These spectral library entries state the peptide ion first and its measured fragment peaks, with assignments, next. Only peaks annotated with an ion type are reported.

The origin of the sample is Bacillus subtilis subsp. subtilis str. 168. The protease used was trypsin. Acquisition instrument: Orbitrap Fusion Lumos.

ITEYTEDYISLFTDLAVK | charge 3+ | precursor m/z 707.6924
120.0808 [16] <imm F>
130.0863 [3] <y1-NH3>
136.0757 [30] <imm Y>
147.1129 [8] <y1>
173.1284 [14] <internal-IS-CO>
187.1440 [8] <a2>
201.1233 [10] <internal-IS>
215.1391 [11] <b2>
246.1812 [10] <y2>
317.2186 [6] <y3>
326.1715 [7] <b3-H2O>
364.1508 [5] <internal-FTD>
397.2266 [7] <y7 2+>
401.2044 [4] <internal-TDLA>
430.3009 [5] <y4>
444.7643 [5] <y8-H2O 2+>
497.2844 [10] <y9 2+>
545.3292 [16] <y5>
646.3774 [56] <y6>
702.0234 [8] <precursor-NH3 3+>
793.4459 [100] <y7>
852.3619 [16] <b7>
906.5299 [23] <y8>
975.5486 [5] <y9-H2O>
993.5620 [84] <y9>
997.4172 [16] <b8-H2O>
1015.4261 [30] <b8>
1128.5073 [7] <b9>
1197.5317 [19] <b10-H2O>
1310.6151 [5] <b11-H2O>
Confidence in the match: 0.99

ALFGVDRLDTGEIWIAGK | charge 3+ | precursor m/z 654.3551
157.1337 [39] <a2>
159.0918 [4] <imm W>
185.1286 [22] <b2>
204.1344 [5] <y2>
205.0972 [2] <internal-FG>
275.1716 [9] <y3>
332.1969 [4] <b3>
388.2556 [5] <y4>
389.2186 [3] <b4>
488.2864 [2] <b5>
536.2747 [2] <b10-NH3 2+>
544.7906 [3] <b10 2+>
574.3351 [8] <y5>
592.9810 [24] <y16 3+>
630.6747 [2] <y17 3+>
648.3513 [4] <precursor-H2O 3+>
679.8738 [4] <y12 2+>
687.4196 [4] <y6>
694.3638 [2] <b13 2+>
786.9230 [9] <y14 2+>
815.4332 [51] <y15 2+>
873.4819 [4] <y8>
879.9632 [4] <y16-H2O 2+>
888.9677 [100] <y16 2+>
974.5298 [5] <y9>
987.5259 [2] <b9>
1274.6392 [3] <b12>
1573.7905 [2] <b14>
Confidence in the match: 0.99